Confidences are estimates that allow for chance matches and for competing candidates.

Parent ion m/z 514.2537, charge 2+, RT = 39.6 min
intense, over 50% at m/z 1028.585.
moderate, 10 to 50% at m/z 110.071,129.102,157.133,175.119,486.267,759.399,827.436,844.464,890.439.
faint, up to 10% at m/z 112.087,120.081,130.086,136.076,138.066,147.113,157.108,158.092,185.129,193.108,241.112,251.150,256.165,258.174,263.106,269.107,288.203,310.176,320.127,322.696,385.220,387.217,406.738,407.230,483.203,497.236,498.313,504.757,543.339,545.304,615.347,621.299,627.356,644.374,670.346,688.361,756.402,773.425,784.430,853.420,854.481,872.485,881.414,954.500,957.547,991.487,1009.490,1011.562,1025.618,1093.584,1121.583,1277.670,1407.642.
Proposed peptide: HMDVIQER - near certain, 99%
Modifications: none
Intensity explained: 29%
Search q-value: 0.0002
Observed mass: 1026.493 Da
Peptide ends: one end was not made by the enzyme
Explained peaks:
110.071,H immonium
112.087,R-NH3 immonium
157.108,y1-H2O
158.092,y1-NH3
175.119,y1
241.112,a2
269.107,b2
483.203,b4
545.304,y4
644.374,y5
759.399,y6
890.439,y7

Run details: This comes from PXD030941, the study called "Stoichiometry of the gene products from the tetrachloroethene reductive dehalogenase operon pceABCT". Peptides were generated by digestion with trypsin. Analysis was carried out on Orbitrap Exploris 480.